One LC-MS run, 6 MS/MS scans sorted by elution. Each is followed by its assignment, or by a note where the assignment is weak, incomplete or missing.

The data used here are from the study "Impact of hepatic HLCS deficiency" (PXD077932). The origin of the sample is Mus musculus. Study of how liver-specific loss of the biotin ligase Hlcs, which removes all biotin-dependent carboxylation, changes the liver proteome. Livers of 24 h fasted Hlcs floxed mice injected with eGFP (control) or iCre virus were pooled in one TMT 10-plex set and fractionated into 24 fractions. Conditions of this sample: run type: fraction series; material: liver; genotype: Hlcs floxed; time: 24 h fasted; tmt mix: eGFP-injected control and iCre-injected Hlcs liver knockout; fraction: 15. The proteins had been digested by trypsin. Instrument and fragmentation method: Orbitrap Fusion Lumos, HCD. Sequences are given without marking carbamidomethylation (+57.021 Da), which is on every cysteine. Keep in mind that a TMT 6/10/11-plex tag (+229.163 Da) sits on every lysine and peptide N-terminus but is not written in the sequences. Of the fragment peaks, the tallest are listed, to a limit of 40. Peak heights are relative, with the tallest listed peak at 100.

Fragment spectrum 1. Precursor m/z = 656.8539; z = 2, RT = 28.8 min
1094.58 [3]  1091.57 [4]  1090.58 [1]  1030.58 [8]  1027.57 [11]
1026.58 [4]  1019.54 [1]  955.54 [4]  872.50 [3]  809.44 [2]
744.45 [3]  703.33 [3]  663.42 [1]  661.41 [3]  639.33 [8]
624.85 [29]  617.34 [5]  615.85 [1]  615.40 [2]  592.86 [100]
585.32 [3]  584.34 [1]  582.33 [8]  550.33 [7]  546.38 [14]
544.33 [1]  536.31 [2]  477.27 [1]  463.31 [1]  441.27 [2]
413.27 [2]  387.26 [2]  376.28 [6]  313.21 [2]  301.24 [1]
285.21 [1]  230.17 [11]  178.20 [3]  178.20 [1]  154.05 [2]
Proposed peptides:
1. M(ox)QM(ox)DGLK, fairly high, 90%
Calculated monoisotopic mass: 1311.6932 Da; Precursor error: +0.0 ppm; Intensity explained: 28%; Source protein: Solute carrier family 25 member 45 (Slc25a45, Q8CFJ7)
Fragment matches: [(230.17, "whole tag"), (376.28, "y1"), (441.27, "b2-CH4SO"), (477.27, "a2"), (546.38, "y3"), (624.85, "parent-CH4SO++"), (661.41, "y4"), (703.33, "b4-CH4SO"), (744.45, "y5-CH4SO"), (872.50, "y6-CH4SO")]

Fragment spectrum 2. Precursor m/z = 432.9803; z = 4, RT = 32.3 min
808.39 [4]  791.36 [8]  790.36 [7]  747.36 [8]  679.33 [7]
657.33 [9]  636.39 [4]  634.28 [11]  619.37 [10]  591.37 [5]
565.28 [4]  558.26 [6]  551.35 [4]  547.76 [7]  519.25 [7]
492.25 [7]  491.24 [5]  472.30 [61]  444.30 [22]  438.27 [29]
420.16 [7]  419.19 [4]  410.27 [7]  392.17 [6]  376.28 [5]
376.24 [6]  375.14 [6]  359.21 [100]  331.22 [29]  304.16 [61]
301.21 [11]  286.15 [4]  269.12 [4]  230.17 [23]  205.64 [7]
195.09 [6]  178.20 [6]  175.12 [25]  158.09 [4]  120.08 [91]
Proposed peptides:
1. EIFQNGHVRDER, high, 99%
Calculated monoisotopic mass: 1727.8906 Da; Precursor error: +0.9 ppm; Intensity explained: 72%; Source protein: Tryptophan 2,3-dioxygenase (Tdo2, P48776)
Fragment matches: [(120.08, "imm. F"), (158.09, "y1-NH3"), (175.12, "y1"), (195.09, "int. GH"), (230.17, "whole tag"), (286.15, "y2-H2O"), (304.16, "y2"), (331.22, "a1"), (359.21, "b1"), (419.19, "y3"), (444.30, "a2"), (472.30, "b2"), (558.26, "y4-NH3"), (591.37, "a3"), (619.37, "b3"), (657.33, "y5-NH3")]
Apparently also in the isolation window: AHLLDNTER, charge 3, m/z 433.24; its peaks: b2 438.27, y4 519.25, b3 551.35, y5 634.28, y6 747.36

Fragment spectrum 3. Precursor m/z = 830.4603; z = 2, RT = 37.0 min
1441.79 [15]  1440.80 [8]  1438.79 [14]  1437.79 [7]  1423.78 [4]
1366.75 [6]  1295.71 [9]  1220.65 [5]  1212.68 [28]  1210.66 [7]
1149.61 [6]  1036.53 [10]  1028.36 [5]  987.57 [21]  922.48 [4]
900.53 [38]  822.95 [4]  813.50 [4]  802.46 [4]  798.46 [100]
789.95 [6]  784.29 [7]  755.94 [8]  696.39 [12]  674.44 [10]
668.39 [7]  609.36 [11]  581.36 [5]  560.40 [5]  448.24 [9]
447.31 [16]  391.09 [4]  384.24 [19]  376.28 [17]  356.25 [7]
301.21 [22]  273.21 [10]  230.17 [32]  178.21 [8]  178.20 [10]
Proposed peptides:
1. AM(ox)PQSPENIAK, high, 99%
Calculated monoisotopic mass: 1658.9067 Da; Precursor error: -0.4 ppm; Intensity explained: 73%; Source protein: Intermembrane lipid transfer protein VPS13C (Vps13c, Q8BX70)
Fragment matches: [(230.17, "whole tag"), (273.21, "a1"), (301.21, "b1"), (376.28, "y1"), (384.24, "b2-CH4SO"), (447.31, "y2"), (448.24, "b2"), (560.40, "y3"), (609.36, "b4-CH4SO"), (674.44, "y4"), (696.39, "b5-CH4SO"), (798.46, "parent-CH4SO++"), (900.53, "y6"), (922.48, "b7-CH4SO"), (987.57, "y7"), (1036.53, "b8-CH4SO"), (1149.61, "b9-CH4SO"), (1212.68, "y9"), (1220.65, "b10-CH4SO"), (1295.71, "y10-CH4SO")]

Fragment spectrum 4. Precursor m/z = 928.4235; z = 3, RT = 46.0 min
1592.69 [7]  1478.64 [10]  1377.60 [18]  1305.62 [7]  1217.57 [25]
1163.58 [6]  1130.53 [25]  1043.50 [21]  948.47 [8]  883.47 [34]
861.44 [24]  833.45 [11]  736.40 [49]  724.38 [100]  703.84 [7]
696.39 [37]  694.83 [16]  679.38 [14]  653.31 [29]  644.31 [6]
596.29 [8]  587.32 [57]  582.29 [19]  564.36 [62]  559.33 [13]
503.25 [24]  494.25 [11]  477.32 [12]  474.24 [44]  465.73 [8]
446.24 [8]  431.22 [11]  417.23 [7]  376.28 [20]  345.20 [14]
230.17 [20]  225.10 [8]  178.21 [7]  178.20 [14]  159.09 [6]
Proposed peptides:
1. DELHHSGWNTCSSCFGDSTK, high, 99%
Calculated monoisotopic mass: 2782.2481 Da; Precursor error: +0.2 ppm; Intensity explained: 94%
Fragment matches: [(159.09, "imm. W"), (225.10, "int. HS"), (230.17, "whole tag"), (345.20, "b1"), (376.28, "y1"), (431.22, "b5++"), (446.24, "a2"), (465.73, "b6-H2O++"), (474.24, "b2"), (477.32, "y2"), (494.25, "b7-H2O++"), (503.25, "b7++"), (559.33, "a3"), (564.36, "y3"), (587.32, "b3"), (596.29, "b8++"), (644.31, "b9-H2O++"), (653.31, "b9++"), (679.38, "y4"), (694.83, "b10-H2O++"), (696.39, "a4"), (703.84, "b10++"), (724.38, "b4"), (736.40, "y5"), (833.45, "a5"), (861.44, "b5"), (883.47, "y6"), (948.47, "b6"), (1043.50, "y7"), (1130.53, "y8"), (1217.57, "y9"), (1305.62, "b9"), (1377.60, "y10"), (1478.64, "y11"), (1592.69, "y12")]

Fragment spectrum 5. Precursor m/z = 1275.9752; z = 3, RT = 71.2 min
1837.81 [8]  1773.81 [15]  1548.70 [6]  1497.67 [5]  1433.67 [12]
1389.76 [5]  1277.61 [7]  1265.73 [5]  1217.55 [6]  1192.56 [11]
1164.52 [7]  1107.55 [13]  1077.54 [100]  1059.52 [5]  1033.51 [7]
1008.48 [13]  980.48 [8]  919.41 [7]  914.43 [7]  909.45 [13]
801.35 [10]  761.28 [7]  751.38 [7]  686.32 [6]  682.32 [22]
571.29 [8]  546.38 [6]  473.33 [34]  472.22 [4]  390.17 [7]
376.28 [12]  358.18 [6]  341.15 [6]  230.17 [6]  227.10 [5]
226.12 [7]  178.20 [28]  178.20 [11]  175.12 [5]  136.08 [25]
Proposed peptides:
1. YSSDPTGAVTEDNIDDAFLPVPEYVNQSVPK, low, 60%
Fragment matches: [(136.08, "imm. Y"), (230.17, "whole tag"), (376.28, "y1"), (390.17, "int. PEY"), (473.33, "y2"), (682.32, "b4"), (980.48, "a8"), (1008.48, "b8"), (1107.55, "b9"), (1389.76, "y10"), (1548.70, "b13-H2O")]

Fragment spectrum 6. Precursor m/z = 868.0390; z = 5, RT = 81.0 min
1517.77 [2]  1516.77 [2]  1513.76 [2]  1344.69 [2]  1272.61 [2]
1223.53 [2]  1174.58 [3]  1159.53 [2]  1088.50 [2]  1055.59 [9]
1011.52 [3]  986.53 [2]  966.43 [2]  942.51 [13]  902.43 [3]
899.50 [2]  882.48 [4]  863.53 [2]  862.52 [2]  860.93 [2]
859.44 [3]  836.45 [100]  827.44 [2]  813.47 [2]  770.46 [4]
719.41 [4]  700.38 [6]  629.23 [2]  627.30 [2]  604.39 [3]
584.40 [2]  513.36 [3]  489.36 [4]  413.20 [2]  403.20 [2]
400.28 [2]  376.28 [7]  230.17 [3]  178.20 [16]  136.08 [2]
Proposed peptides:
1. QVQDLELPSVEVDPCGDAQAAAEGAVLGLYEYDDLK, fairly high, 90%
Calculated monoisotopic mass: 4335.1510 Da; Precursor error: +1.8 ppm; Intensity explained: 31%; Source protein: Cytosol aminopeptidase (Lap3, Q9CPY7)
Fragment matches: [(136.08, "imm. Y"), (230.17, "whole tag"), (376.28, "y1"), (413.20, "int. PSVE"), (489.36, "y2"), (604.39, "y3"), (627.30, "int. PSVEVD"), (629.23, "int. PCGDAQ"), (700.38, "b4"), (719.41, "y4"), (813.47, "b5"), (882.48, "y5"), (942.51, "b6"), (1011.52, "y6"), (1055.59, "b7"), (1174.58, "y7"), (1344.69, "y9")]
Apparently also in the isolation window: GILAADESVGTM(ox)GNR, charge 2, m/z 868.45; its peaks: b2 400.28, b3 513.36, b4 584.40, b6 770.46, b7 899.50, y9 966.43, b8 986.53, y12 1223.53